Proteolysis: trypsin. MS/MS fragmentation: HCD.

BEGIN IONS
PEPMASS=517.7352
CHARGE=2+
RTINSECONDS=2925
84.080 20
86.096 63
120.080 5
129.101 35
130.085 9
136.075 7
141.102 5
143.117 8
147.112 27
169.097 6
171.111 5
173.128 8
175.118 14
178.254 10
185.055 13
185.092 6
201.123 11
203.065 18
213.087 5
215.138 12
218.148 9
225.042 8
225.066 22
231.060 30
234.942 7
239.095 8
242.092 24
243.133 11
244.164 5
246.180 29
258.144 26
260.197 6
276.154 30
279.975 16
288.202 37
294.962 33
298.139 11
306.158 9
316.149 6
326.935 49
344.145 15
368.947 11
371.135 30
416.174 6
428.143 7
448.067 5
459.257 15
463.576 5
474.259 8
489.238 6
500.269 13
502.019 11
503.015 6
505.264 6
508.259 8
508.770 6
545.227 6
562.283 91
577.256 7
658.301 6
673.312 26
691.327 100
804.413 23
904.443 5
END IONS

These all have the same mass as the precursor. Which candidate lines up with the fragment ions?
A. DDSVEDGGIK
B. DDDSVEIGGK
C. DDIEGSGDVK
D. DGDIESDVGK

The answer is C, DDIEGSGDVK. Ion matches (b and y): 4 for A, 3 for B, 8 for C and 2 for D.

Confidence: 99%
Matched peaks: 84.080 imm. K-NH3; 86.096 imm. L/I; 129.101 y1-H2O+; 130.085 y1-NH3+; 147.112 y1+; 203.065 a2+; 215.138 IE-CO internal; 231.060 b2+; 243.133 IE internal; 246.180 y2+; 316.149 a3+; 344.145 b3+; 505.264 y5+; 562.283 y6+; 673.312 y7-H2O+; 691.327 y7+; 804.413 y8+